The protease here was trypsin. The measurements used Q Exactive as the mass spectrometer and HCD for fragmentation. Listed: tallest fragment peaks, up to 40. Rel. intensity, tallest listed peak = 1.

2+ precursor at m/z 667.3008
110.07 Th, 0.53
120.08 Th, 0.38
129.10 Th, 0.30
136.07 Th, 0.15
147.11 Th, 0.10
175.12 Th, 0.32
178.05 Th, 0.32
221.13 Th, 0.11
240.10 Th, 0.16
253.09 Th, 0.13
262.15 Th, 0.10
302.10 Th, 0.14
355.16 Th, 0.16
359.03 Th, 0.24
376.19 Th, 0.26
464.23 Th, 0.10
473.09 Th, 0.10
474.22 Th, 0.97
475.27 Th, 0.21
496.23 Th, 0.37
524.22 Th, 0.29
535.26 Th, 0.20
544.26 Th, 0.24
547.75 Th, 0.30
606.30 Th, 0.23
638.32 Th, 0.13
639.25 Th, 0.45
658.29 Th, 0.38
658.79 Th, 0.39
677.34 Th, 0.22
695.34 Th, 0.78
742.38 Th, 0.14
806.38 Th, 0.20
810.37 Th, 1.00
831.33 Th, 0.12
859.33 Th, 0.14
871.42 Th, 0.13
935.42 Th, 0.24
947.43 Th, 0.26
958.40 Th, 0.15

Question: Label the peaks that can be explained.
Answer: 110.07 immonium H; 120.08 immonium F; 136.07 immonium Y; 175.12 y1; 240.10 b2; 253.09 int. HD; 262.15 y2; 376.19 y3; 474.22 y8^2; 496.23 a4; 524.22 b4; 547.75 y9^2; 638.32 y5; 639.25 b5; 658.29 p-H2O^2; 658.79 p-NH3^2; 695.34 y6; 810.37 y7; 859.33 b7; 947.43 y8; 958.40 b8

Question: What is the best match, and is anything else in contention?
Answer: {"[Gln->pyro-Glu]-QQFHDGYVNSR": "high"}
Looks chimeric with: EGDVEEAAAAAM[Oxidation]R (2+, m/z 668.29): 302.10 b3; 464.23 y4; 535.26 y5; 606.30 y6; 677.34 y7; 806.38 y8; 935.42 y9